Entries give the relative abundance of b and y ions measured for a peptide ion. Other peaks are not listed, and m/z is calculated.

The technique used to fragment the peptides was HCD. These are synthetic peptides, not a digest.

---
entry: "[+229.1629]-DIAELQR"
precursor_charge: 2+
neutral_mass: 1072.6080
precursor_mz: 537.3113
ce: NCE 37
peakList:
  - [658.361, 100, "b_4"]
  - [175.119, 54, "y_1"]
  - [729.425, 43, "y_6"]
  - [529.318, 33, "b_3"]
  - [771.445, 33, "b_5"]
  - [345.197, 32, "b_1"]
  - [416.262, 27, "y_3"]
  - [458.281, 19, "b_2"]
  - [899.504, 14, "b_6"]
  - [616.341, 13, "y_5"]
  - [303.178, 5, "y_2"]
  - [545.304, 4, "y_4"]

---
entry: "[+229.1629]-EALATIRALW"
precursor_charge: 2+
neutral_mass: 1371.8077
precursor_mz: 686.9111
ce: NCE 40
peakList:
  - [715.419, 100, "b_5"]
  - [359.213, 80, "b_1"]
  - [492.806, 80, "b_7 2+"]
  - [614.371, 73, "b_4"]
  - [430.250, 48, "b_2"]
  - [543.334, 41, "b_3"]
  - [205.097, 40, "y_1"]
  - [1014.609, 38, "y_9"]
  - [828.503, 30, "b_6"]
  - [658.404, 21, "y_5"]
  - [584.866, 18, "b_9 2+"]
  - [830.488, 18, "y_7"]
  - [943.572, 18, "y_8"]
  - [545.319, 16, "y_4"]

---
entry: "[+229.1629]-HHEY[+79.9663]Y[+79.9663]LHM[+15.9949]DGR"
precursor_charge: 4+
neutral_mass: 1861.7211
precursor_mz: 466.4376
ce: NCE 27
peakList:
  - [367.229, 100, "b_1"]
  - [499.507, 77, "y_10 3+"]
  - [457.182, 76, "b_7 3+"]
  - [232.140, 49, "y_2"]
  - [252.648, 36, "b_2 2+"]
  - [494.203, 35, "y_4"]
  - [544.537, 31, "b_9 3+"]
  - [317.169, 28, "b_3 2+"]
  - [347.167, 27, "y_3"]
  - [615.706, 23, "y_8 2+"]
  - [560.199, 19, "b_5 2+"]
  - [504.288, 18, "b_2"]
  - [506.194, 15, "b_8 3+"]
  - [680.227, 14, "y_9 2+"]
  - [453.821, 9, "y_9 3+"]
  - [631.262, 9, "y_5"]
  - [438.684, 8, "b_4 2+"]
  - [616.741, 7, "b_6 2+"]
  - [247.605, 6, "y_4 2+"]
  - [316.134, 6, "y_5 2+"]

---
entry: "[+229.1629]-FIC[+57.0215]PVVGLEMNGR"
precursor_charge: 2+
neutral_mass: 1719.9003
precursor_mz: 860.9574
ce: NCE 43
peakList:
  - [377.239, 100, "b_1"]
  - [650.353, 42, "b_3"]
  - [490.323, 38, "b_2"]
  - [477.224, 28, "y_4"]
  - [1071.562, 22, "y_10"]
  - [175.119, 21, "y_1"]
  - [776.372, 16, "y_7"]
  - [846.474, 15, "b_5"]
  - [1231.592, 12, "y_11"]
  - [1002.564, 10, "b_7"]
  - [232.140, 9, "y_2"]
  - [875.440, 9, "y_8"]
  - [1344.676, 8, "y_12"]
  - [346.183, 7, "y_3"]
  - [945.543, 7, "b_6"]
  - [719.350, 5, "y_6"]
  - [606.266, 4, "y_5"]
  - [974.509, 4, "y_9"]
  - [747.406, 3, "b_4"]
  - [1115.648, 1, "b_8"]

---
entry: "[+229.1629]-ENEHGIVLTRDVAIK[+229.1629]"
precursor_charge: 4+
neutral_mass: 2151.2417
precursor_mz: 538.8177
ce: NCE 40
peakList:
  - [602.298, 100, "b_3"]
  - [707.453, 72, "y_11 2+"]
  - [398.693, 56, "b_5 2+"]
  - [622.400, 51, "y_9 2+"]
  - [370.182, 50, "b_4 2+"]
  - [376.276, 35, "y_1"]
  - [473.256, 34, "b_2"]
  - [572.866, 22, "y_8 2+"]
  - [678.942, 20, "y_10 2+"]
  - [560.397, 18, "y_3"]
  - [489.360, 17, "y_2"]
  - [359.213, 13, "b_1"]
  - [455.235, 11, "b_6 2+"]
  - [774.492, 10, "y_5"]
  - [659.465, 9, "y_4"]
  - [504.769, 7, "b_7 2+"]
  - [516.324, 7, "y_7 2+"]
  - [796.379, 6, "b_5"]
  - [739.357, 5, "b_4"]
  - [747.399, 5, "b_11 2+"]
  - [517.658, 4, "y_12 3+"]
  - [775.983, 4, "y_12 2+"]
  - [832.452, 4, "b_13 2+"]
  - [465.800, 2, "y_6 2+"]
  - [498.602, 2, "b_11 3+"]
  - [561.311, 2, "b_8 2+"]
  - [796.933, 2, "b_12 2+"]
  - [897.525, 2, "y_14 2+"]
  - [909.463, 2, "b_6"]
  - [1008.531, 1, "b_7"]

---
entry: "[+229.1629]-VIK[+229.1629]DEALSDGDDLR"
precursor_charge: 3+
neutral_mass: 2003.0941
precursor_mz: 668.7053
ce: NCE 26
peakList:
  - [858.956, 100, "b_12 2+"]
  - [288.203, 60, "y_2"]
  - [715.419, 23, "b_9 2+"]
  - [457.807, 15, "b_4 2+"]
  - [801.443, 14, "b_11 2+"]
  - [575.278, 9, "y_5"]
  - [614.389, 7, "b_7 2+"]
  - [403.230, 6, "y_3"]
  - [522.329, 6, "b_5 2+"]
  - [557.847, 5, "b_6 2+"]
  - [175.119, 4, "y_1"]
  - [838.439, 4, "y_13 2+"]
  - [1090.501, 4, "y_10"]
  - [657.905, 3, "b_8 2+"]
  - [915.498, 3, "b_13 2+"]
  - [329.239, 2, "b_1"]
  - [777.337, 2, "y_7"]
  - [961.458, 2, "y_9"]
  - [400.294, 1, "b_3 2+"]
  - [781.897, 1, "y_12 2+"]
  - [890.421, 1, "y_8"]

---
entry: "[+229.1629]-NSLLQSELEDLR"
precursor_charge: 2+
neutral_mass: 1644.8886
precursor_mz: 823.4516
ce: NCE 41
peakList:
  - [288.203, 100, "y_2"]
  - [175.119, 56, "y_1"]
  - [544.329, 43, "b_3"]
  - [431.245, 40, "b_2"]
  - [657.413, 31, "b_4"]
  - [344.213, 24, "b_1"]
  - [785.472, 17, "b_5"]
  - [645.357, 13, "y_5"]
  - [1001.547, 12, "b_7"]
  - [861.431, 8, "y_7"]
  - [872.504, 8, "b_6"]
  - [1102.574, 8, "y_9"]
  - [1302.690, 8, "y_11"]
  - [989.490, 5, "y_8"]
  - [1215.658, 5, "y_10"]
  - [1358.700, 4, "b_10"]
  - [532.273, 3, "y_4"]
  - [774.399, 3, "y_6"]
  - [1114.631, 3, "b_8"]
  - [1243.673, 2, "b_9"]

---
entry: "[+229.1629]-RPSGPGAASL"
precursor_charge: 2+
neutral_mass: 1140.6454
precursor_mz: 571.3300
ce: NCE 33
peakList:
  - [505.783, 100, "b_9 2+"]
  - [462.267, 78, "b_8 2+"]
  - [515.282, 70, "y_6"]
  - [219.134, 43, "y_2"]
  - [426.748, 34, "b_7 2+"]
  - [418.230, 20, "y_5"]
  - [386.271, 18, "b_1"]
  - [923.526, 13, "b_8"]
  - [132.102, 11, "y_1"]
  - [852.489, 9, "b_7"]
  - [391.230, 7, "b_6 2+"]
  - [756.389, 7, "y_9"]
  - [627.378, 6, "b_4"]
  - [290.171, 5, "y_3"]
  - [1010.558, 4, "b_9"]
  - [362.719, 3, "b_5 2+"]
  - [781.452, 2, "b_6"]

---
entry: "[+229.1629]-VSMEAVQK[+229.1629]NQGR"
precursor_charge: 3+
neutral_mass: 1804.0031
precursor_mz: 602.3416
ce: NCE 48
peakList:
  - [676.354, 100, "b_4"]
  - [175.119, 87, "y_1"]
  - [416.271, 61, "b_2"]
  - [747.391, 61, "b_5"]
  - [329.239, 54, "b_1"]
  - [547.311, 46, "b_3"]
  - [474.242, 19, "y_4"]
  - [360.199, 17, "y_3"]
  - [232.140, 15, "y_2"]
  - [846.459, 15, "b_6"]
  - [974.518, 12, "b_7"]
  - [565.336, 9, "y_8 2+"]
  - [831.500, 8, "y_5"]
  - [723.413, 6, "b_9 2+"]
  - [738.893, 6, "y_11 2+"]
  - [1129.664, 6, "y_8"]
  - [1476.779, 6, "y_11"]
  - [959.558, 5, "y_6"]
  - [529.817, 4, "y_7 2+"]
  - [1058.627, 4, "y_7"]
  - [1258.707, 4, "y_9"]